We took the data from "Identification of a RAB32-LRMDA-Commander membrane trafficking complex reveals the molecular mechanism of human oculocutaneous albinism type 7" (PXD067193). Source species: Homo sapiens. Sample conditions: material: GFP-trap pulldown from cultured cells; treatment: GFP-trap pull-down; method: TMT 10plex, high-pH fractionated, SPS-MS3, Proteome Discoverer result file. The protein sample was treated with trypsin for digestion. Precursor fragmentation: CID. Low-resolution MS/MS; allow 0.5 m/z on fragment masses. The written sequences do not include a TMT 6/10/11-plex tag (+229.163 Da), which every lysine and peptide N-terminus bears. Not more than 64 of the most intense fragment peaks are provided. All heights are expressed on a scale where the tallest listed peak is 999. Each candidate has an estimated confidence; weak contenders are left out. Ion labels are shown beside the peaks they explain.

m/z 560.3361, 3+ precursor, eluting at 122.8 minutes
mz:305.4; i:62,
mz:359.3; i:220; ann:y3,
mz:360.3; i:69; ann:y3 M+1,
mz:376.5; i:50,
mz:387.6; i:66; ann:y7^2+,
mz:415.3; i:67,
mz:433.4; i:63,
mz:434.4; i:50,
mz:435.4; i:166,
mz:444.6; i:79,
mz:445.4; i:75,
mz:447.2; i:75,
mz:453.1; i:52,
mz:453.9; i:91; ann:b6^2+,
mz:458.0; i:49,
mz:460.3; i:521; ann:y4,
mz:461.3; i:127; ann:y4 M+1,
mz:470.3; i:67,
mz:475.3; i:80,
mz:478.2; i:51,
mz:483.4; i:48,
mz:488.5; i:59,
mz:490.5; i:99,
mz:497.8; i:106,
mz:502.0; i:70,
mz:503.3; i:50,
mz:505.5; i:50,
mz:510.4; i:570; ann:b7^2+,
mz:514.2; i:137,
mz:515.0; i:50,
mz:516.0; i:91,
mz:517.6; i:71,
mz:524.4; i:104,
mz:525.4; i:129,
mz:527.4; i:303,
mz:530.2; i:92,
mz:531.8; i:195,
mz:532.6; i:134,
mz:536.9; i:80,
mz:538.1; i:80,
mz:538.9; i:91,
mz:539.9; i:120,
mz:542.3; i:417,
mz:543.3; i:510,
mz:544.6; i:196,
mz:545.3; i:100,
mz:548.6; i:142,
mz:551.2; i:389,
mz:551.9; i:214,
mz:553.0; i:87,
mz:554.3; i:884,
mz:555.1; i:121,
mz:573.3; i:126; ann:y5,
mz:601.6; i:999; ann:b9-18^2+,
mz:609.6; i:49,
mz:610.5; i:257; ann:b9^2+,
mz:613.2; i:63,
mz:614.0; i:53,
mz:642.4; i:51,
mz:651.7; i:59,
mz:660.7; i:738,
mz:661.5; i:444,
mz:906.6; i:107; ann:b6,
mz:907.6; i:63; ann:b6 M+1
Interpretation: LYSLSLLSLTPSR (high)
Modifications: only the fixed ones | Mass error: -0.2 ppm | Explained intensity: 30% | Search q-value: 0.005 | From protein: Protein KHNYN (KHNYN, O15037) | Protein's organism: Homo sapiens | Precursor neutral mass: 1677.986 Da